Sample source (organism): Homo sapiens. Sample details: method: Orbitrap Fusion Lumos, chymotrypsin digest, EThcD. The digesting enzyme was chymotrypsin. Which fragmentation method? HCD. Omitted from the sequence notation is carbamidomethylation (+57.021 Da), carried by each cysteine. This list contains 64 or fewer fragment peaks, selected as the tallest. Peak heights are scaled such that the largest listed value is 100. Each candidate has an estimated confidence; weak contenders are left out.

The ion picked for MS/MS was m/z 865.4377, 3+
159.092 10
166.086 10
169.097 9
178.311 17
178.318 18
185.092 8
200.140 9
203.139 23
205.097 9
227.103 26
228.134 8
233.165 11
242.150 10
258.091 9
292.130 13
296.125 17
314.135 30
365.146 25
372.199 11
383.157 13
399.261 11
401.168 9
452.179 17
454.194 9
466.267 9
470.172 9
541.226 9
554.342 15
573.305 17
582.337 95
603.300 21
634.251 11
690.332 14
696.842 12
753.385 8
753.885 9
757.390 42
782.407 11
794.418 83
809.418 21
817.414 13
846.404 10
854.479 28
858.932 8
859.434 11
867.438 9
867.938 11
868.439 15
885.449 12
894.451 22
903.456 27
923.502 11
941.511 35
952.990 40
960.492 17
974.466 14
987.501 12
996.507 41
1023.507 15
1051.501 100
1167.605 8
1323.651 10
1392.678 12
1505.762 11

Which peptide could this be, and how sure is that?
RSGAPIPDPCPPFLQTAVSPESSAL
Reliability: confident

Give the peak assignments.
- 169.097: internal-AP
- 185.092: internal-SP
- 203.139: y2
- 227.103: internal-PE
- 242.150: internal-LQ
- 258.091: internal-PC
- 296.125: internal-SPE-H2O
- 314.135: internal-SPE
- 372.199: b4
- 401.168: internal-SPES
- 470.172: internal-PDPC
- 554.342: a6
- 582.337: b6
- 603.300: y6
- 690.332: y7
- 696.842: b13++
- 753.385: b14++
- 753.885: b14++ 13C
- 794.418: b8
- 817.414: b15++
- 858.932: b16-H2O++
- 859.434: p-H2O+++
- 867.938: b16++
- 868.439: b16++ 13C
- 894.451: b17-H2O++
- 903.456: b17++
- 952.990: b18++
- 987.501: b19-H2O++
- 996.507: b19++
- 1023.507: a10
- 1051.501: b10
- 1392.678: b13
- 1505.762: b14

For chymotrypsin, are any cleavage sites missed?
Missed sites: 2, after F13 and L14.

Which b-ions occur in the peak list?
b4, b6, b8, b10, b13, b14, b15, b16, b17, b18 and b19.

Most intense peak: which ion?
The ion b10 accounts for m/z 1051.501: the first 10 residues (RSGAPIPDPC), charge 1+.